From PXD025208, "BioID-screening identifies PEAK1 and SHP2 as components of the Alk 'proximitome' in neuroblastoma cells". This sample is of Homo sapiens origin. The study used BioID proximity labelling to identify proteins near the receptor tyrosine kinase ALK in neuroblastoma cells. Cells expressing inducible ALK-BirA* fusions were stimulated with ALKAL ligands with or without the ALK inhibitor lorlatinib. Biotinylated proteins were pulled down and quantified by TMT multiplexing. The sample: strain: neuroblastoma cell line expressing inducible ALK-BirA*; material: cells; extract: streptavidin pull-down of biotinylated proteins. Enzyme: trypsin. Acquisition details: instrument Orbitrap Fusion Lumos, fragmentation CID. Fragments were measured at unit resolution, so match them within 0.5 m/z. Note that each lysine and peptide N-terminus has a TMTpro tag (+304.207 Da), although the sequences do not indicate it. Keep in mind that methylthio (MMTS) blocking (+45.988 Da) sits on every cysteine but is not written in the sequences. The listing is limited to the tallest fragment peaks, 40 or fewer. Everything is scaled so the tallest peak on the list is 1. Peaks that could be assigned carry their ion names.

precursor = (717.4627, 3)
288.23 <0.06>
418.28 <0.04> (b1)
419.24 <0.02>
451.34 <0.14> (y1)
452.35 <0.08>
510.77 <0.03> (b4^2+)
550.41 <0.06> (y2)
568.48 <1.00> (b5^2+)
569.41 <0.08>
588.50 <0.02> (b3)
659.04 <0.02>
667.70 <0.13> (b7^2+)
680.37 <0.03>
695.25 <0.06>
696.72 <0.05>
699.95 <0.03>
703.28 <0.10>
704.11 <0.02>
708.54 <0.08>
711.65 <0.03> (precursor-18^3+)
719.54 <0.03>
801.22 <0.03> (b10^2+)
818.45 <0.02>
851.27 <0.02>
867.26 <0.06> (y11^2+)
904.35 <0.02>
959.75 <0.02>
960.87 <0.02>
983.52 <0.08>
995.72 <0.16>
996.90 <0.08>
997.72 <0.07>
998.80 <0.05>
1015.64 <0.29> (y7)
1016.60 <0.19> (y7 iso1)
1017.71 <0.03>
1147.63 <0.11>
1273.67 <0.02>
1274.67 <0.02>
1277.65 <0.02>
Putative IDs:
1. IGLKDPTVPAVK	99%
Formula: C81[13C]21H175N17[15N]6O25 | Calculated monoisotopic mass: 2149.3656 Da | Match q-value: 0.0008 | Protein's organism: Homo sapiens | Residues whose order the peaks leave open: G2-L3, P6-T7, V8-A10